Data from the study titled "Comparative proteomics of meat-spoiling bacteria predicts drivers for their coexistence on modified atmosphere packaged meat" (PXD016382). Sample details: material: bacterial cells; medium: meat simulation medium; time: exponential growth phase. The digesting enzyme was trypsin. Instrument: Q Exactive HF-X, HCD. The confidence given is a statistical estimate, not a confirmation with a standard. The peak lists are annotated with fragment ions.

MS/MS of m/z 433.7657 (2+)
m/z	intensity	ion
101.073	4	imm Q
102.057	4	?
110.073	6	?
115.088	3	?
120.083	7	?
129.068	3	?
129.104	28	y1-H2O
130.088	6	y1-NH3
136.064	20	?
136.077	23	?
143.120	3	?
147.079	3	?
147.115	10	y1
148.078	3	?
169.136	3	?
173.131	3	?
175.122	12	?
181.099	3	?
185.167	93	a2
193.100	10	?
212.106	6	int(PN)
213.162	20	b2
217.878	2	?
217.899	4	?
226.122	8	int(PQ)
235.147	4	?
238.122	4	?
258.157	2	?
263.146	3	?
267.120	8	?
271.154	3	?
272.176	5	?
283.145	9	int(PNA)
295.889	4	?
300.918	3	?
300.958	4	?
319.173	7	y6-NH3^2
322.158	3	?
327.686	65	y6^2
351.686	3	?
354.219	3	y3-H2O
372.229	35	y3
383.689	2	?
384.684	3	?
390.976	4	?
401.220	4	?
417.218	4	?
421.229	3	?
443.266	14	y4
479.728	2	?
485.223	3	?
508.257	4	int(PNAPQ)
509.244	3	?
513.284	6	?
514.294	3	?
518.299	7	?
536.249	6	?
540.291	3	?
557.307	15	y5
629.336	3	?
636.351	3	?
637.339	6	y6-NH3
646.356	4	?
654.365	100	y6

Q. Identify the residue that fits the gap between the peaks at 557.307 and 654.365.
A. The distance between the peaks is 97.058, which fits the residue mass of proline (P), 97.053.

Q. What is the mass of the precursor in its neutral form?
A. 865.517 Da. Working: subtract the proton mass 1.00728 from the m/z, then multiply by 2.

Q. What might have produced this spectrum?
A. VIPNAPQK - confident

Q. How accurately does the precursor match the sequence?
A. Error in ppm: +16.9 (calculated m/z 433.7584).